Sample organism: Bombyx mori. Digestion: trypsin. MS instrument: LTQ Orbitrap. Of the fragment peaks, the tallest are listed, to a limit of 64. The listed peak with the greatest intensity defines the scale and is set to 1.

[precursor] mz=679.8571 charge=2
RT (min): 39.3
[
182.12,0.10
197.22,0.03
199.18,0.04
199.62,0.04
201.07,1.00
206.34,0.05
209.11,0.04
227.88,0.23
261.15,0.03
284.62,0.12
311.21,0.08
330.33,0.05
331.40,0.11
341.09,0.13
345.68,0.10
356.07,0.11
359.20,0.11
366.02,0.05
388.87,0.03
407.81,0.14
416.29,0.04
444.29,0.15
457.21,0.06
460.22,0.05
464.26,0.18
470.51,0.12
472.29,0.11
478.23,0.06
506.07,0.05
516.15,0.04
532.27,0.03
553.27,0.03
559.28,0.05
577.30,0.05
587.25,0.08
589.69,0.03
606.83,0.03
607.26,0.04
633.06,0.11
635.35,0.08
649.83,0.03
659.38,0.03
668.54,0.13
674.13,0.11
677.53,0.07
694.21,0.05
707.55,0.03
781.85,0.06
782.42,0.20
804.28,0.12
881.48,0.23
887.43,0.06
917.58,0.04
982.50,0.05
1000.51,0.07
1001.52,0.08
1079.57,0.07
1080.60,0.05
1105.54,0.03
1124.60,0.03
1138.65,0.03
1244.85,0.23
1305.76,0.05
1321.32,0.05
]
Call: YASGVVFYLPSR - 99%
Modifications: none; Calculated mass: 1357.7030 Da; Intensity explained: 21%; Backbone bonds with an ion: 6 of 11; Neutral mass: 1357.700 Da
Ion assignments:
m/z 359.20: y3
m/z 460.22: b5-H2O
m/z 472.29: y4
m/z 478.23: b5
m/z 559.28: b6-H2O
m/z 577.30: b6
m/z 635.35: y5
m/z 782.42: y6
m/z 881.48: y7
m/z 887.43: b8
m/z 982.50: b9-H2O
m/z 1000.51: b9
m/z 1001.52: b9 isotope
m/z 1124.60: y10